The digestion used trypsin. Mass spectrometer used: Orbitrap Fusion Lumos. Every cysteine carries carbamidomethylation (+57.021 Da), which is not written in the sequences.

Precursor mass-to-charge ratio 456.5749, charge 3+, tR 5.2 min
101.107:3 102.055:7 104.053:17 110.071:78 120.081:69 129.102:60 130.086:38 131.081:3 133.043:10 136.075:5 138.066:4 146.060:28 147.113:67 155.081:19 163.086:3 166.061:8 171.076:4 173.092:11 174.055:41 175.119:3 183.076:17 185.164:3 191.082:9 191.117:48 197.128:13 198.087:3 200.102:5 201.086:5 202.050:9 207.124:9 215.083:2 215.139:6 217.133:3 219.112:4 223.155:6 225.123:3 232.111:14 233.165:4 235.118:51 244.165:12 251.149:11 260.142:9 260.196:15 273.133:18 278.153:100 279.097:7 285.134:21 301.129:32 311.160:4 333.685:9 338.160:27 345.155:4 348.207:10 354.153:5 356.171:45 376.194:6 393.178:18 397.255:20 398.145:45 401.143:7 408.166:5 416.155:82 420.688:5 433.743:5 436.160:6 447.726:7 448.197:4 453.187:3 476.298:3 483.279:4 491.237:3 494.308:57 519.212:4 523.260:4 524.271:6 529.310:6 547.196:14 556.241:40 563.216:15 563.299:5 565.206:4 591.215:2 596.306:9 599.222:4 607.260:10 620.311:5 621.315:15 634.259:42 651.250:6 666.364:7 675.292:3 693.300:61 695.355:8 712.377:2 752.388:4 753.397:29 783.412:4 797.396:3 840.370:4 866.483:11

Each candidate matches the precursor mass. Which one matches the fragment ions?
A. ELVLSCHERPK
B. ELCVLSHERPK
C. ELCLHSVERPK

Answer: B

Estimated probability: 0.99
Identified fragments:
ion	m/z
imm(K)	101.107
a1	102.055
imm(H)	110.071
y1-H2O	129.102
y1-NH3	130.086
imm(C(cam))	133.043
y1	147.113
a2	215.139
b2-H2O	225.123
y2	244.165
y5(2+)	333.685
y7(2+)	433.743
y8(2+)	483.279
y4	529.310
y9(2+)	563.299
y5	666.364
y6	753.397
y7	866.483
Looks chimeric with: AFHYDMK (2+), giving b2 219.112, y2 278.153, b3 356.171, y3 393.178, y4 556.241, b5 634.259, y5 693.300, y6 840.370